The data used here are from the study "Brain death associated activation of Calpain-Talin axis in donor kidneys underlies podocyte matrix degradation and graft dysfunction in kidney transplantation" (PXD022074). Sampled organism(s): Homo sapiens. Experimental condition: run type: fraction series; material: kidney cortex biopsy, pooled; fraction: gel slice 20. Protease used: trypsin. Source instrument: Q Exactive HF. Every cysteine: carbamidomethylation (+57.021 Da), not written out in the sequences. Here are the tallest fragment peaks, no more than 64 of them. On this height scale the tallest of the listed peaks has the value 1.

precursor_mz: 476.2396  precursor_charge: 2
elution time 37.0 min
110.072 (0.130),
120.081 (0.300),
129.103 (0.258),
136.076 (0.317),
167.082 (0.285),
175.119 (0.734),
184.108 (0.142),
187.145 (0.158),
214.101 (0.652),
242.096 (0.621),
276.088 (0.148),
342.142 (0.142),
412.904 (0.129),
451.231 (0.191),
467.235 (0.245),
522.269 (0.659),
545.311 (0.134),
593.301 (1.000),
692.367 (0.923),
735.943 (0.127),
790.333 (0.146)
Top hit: QMVAAFER (prob. 99%)
Mods: none
Calculated mass: 950.4644 Da
Mass error: +0.3 ppm
Share of listed intensity explained: 65%
Protein's organism: Homo sapiens
What each peak is: 593.301 y5, 692.367 y6, 175.119 y1, 522.269 y4, 242.096 b2-H2O, 120.081 imm. F, 467.235 precursor-H2O^2+, 451.231 y3, 342.142 b3-NH3